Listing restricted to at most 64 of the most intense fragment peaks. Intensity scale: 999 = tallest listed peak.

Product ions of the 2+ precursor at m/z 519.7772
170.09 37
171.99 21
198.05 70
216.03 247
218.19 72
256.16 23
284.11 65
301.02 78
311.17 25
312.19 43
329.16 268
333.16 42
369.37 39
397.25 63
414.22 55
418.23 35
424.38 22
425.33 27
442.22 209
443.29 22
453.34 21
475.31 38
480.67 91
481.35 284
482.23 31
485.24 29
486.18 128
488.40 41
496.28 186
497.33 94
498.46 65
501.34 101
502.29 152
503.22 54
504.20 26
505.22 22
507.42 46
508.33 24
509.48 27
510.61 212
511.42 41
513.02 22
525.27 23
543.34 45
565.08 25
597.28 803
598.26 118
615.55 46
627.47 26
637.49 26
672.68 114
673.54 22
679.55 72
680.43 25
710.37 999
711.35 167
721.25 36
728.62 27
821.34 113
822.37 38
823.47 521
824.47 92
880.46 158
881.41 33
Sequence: (cam)-TGLITYDAK
Conf.: fair, 70%
Neutral mass: 1037.540 Da
Peak labels: b2-H2O = 198.05, b2 = 216.03, y2 = 218.19, b3-H2O = 311.17, b3 = 329.16, y3 = 333.16, a4 = 414.22, b4 = 442.22, b4 isotope = 443.29, y4 = 496.28, precursor-H2O²⁺ = 510.61, b5-H2O = 525.27, b5 = 543.34, y5 = 597.28, y5 isotope = 598.26, y6 = 710.37, y6 isotope = 711.35, b7 = 821.34, b7 isotope = 822.37, y7 = 823.47, y7 isotope = 824.47, y8 = 880.46, y8 isotope = 881.41

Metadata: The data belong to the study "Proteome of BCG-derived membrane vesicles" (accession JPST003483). Sample from Mycobacterium tuberculosis variant bovis BCG. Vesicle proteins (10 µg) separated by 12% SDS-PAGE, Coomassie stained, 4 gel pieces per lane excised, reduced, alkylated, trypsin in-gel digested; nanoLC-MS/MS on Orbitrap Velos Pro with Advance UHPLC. The sample: strain: BCG; material: membrane vesicles; extract: SDS-PAGE in-gel tryptic digest. The proteins were cleaved with trypsin. MS/MS acquired on LTQ Orbitrap Velos Pro. Fragments were measured at unit resolution, so match them within 0.5 m/z.